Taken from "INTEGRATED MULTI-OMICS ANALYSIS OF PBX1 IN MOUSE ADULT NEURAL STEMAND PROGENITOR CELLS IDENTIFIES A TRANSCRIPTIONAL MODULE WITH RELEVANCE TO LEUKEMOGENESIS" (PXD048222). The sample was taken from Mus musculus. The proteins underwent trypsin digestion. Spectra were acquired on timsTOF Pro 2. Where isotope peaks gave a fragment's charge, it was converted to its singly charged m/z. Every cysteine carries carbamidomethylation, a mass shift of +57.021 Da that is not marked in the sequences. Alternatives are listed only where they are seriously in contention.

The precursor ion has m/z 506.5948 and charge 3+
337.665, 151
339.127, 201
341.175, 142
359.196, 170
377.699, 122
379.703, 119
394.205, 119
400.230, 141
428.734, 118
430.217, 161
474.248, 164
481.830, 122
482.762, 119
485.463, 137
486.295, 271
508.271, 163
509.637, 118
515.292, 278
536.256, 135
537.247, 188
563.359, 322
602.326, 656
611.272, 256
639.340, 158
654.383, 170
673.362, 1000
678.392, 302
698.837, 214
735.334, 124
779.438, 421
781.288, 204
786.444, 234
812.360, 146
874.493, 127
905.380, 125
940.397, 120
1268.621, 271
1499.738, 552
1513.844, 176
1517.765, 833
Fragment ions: y8-NH3^2+ = 474.248 | y8^2+ = 482.762 | y4 = 563.359 | b6 = 611.272 | y5 = 678.392 | y6 = 779.438 | p = 1517.765
Likeliest peptide: HLESSGQTDIFRK (confidence 0.90)
PTMs: none
Chemical formula: C65H104N20O22
Precursor error: -0.5 ppm
Backbone bonds with an ion: 5 of 12
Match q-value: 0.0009
Species: Mus musculus
Observed mass: 1516.763 Da
Order not shown by the fragments: H1-S5, I10-K13